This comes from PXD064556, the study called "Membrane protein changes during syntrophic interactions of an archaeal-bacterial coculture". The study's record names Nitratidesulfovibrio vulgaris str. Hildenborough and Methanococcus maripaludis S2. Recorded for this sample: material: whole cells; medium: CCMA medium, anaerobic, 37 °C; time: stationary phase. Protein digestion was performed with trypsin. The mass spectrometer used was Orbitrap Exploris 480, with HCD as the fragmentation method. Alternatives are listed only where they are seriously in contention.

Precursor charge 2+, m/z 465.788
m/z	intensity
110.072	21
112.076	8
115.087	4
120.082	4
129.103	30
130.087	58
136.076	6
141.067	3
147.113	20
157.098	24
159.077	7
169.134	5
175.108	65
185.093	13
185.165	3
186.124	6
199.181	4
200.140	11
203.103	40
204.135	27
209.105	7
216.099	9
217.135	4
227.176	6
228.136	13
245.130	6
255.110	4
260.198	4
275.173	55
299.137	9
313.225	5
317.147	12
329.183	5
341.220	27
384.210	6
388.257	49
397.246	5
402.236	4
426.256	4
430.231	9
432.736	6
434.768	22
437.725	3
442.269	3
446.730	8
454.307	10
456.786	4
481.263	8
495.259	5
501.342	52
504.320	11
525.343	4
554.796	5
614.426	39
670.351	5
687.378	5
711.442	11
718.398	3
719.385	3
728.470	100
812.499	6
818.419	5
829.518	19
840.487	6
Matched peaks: {"147.113": "y1 +K", "204.135": "y2 +G", "275.173": "y3 +A", "388.257": "y4 +I", "501.342": "y5 +L", "614.426": "y6 +L", "728.470": "y7 +N", "829.518": "y8 +T", "203.103": "b2 +TT", "317.147": "b3 +N", "430.231": "b4 +L", "129.103": "y1-H2O", "130.087": "y1-NH3", "186.124": "y2-H2O", "711.442": "y7-NH3", "185.093": "b2-H2O", "299.137": "b3-H2O", "175.108": "a2", "402.236": "a4", "456.786": "prec-H2O++", "199.181": "internal LL-CO", "200.140": "internal NL-CO", "216.099": "internal TN", "227.176": "internal LL", "228.136": "internal NL", "329.183": "internal TNL", "341.220": "internal NLL", "442.269": "internal TNLL", "454.307": "internal NLLI"}
Peptide call: TTNLLIAGK
Conf.: very strong, 99%
PTMs: none
Calculated monoisotopic mass: 929.5546 Da
Protein match: S-inosyl-L-homocysteine hydrolase (ahcY, Q6LYR8)
Position in protein: 198-206
Taxon: Methanococcus maripaludis
Measured neutral mass: 929.561 Da